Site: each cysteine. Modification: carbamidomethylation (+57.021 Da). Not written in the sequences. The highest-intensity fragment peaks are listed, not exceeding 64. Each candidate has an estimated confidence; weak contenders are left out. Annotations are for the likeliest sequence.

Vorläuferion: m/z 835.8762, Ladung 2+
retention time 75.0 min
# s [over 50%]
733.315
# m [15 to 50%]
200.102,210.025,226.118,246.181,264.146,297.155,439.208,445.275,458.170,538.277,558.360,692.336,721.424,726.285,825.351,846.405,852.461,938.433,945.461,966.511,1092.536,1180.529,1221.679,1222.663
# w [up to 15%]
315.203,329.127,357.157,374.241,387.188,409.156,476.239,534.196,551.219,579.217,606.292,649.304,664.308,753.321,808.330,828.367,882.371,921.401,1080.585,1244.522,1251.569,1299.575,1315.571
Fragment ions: -
Ranked matches: none found
Observed mass: 1669.738 Da

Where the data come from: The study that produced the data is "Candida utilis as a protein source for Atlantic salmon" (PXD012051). Source species: Salmo salar. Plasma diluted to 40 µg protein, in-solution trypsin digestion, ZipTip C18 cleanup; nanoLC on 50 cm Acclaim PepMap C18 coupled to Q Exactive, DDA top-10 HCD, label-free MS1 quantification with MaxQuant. Conditions of this sample: material: blood plasma. Enzymatic digestion was performed using trypsin. MS/MS acquired on Q Exactive.